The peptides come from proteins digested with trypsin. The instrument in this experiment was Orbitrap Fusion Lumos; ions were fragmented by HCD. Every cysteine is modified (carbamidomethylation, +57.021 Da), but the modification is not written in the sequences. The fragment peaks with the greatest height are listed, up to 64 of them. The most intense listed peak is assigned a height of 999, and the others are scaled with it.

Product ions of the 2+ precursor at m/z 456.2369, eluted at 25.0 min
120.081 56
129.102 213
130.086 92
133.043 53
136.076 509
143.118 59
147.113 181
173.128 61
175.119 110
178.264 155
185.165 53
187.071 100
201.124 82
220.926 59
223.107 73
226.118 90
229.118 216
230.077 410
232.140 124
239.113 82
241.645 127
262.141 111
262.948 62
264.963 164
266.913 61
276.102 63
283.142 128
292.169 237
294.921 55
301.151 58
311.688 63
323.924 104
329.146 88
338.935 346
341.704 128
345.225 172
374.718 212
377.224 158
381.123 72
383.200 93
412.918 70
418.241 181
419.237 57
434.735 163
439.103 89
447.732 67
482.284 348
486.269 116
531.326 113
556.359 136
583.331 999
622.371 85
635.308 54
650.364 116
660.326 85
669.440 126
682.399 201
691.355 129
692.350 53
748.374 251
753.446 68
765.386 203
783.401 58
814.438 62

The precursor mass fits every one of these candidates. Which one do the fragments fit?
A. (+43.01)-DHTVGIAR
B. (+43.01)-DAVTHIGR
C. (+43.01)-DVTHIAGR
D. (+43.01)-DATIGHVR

(B)
In terms of matched b and y ions, the counts are 3 for A, 12 for B, 4 for C and 6 for D.

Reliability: 90%
Peak annotations:
175.119,y1 +R
232.140,y2 +G
345.225,y3 +I
482.284,y4 +H
241.645,y4^2+
583.331,y5 +T
292.169,y5^2+
682.399,y6 +V
341.704,y6^2+
377.224,y7^2+ +A
230.077,b2 +(+43.01)-DA
329.146,b3 +V
301.151,a3